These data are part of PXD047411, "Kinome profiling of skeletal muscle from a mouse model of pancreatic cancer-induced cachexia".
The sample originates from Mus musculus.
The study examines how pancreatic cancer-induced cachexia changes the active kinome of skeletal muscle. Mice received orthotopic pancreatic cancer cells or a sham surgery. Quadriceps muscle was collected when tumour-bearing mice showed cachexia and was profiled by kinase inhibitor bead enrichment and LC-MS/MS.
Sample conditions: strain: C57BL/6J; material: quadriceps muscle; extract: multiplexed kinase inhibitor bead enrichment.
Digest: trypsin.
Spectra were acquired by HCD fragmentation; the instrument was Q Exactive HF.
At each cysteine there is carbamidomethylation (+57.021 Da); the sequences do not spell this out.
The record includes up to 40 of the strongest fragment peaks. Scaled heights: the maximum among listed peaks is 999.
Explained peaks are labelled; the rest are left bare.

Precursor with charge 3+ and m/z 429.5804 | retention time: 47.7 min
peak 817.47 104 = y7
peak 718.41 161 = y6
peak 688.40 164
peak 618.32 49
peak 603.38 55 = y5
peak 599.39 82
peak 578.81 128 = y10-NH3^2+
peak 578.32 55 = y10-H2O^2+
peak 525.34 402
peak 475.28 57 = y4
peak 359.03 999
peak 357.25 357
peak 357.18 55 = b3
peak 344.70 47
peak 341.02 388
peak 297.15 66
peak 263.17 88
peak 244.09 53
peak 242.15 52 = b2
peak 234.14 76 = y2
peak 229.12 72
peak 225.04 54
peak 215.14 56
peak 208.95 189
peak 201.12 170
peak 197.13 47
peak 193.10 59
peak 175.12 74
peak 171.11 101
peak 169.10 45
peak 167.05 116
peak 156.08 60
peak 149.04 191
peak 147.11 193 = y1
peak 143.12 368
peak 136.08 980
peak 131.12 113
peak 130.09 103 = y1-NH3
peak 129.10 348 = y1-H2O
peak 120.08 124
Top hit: LQDLVDKLQSK [99%]
Chemical formula: C56H99N15O19; Theoretical neutral mass: 1285.7242 Da; Intensity explained: 20%; Backbone bonds with an ion: 8 of 10; From protein: Myosin-1 (Myh1, Q5SX40); Species: Mus musculus